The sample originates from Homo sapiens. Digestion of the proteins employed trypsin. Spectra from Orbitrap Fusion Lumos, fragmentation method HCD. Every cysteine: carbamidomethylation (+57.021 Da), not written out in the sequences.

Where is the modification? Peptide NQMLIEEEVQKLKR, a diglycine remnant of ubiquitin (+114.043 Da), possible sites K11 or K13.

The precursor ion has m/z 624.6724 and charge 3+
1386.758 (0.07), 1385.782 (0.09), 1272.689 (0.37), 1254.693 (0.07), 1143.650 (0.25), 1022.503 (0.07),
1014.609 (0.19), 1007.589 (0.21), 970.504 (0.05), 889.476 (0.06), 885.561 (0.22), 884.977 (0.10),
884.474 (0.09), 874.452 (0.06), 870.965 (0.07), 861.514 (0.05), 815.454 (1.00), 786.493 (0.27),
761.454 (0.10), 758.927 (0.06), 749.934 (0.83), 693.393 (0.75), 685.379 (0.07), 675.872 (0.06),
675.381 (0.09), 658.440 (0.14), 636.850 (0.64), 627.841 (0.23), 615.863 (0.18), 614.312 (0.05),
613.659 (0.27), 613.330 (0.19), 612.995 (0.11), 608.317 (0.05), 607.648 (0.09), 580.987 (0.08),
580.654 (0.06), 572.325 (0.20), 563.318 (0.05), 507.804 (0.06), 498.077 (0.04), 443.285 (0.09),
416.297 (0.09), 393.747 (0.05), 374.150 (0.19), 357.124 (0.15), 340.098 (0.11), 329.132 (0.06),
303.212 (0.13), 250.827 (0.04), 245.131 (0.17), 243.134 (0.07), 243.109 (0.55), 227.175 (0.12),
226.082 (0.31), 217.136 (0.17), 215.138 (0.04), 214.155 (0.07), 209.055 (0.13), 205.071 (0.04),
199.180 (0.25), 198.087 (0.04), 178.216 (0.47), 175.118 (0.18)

Placement on K11 fits y2+ at 303.212 and y3+ at 416.297; placement on K13 does not. The site is K11, that is, NQMLIEEEVQK[+114.0429]LKR.

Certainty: high
Ions assigned: 175.12 [y1+], 303.21 [y2+], 416.30 [y3+], 658.44 [y4+], 786.49 [y5+], 393.75 [y5++], 885.56 [y6+], 443.29 [y6++], 1014.61 [y7+], 507.80 [y7++], 1143.65 [y8+], 572.33 [y8++], 1272.69 [y9+], 636.85 [y9++], 1385.78 [y10+], 693.39 [y10++], 749.93 [y11++], 815.45 [y12++], 243.11 [b2+], 374.15 [b3+], 563.32 [y8-H2O++], 1254.69 [y9-H2O+], 627.84 [y9-H2O++], 870.97 [y13-NH3++], 226.08 [b2-NH3+], 357.12 [b3-NH3+], 199.18 [internal LI-CO], 215.14 [internal IE-CO], 217.14 [internal ML-CO], 227.18 [internal LI], 243.13 [internal IE], 245.13 [internal ML]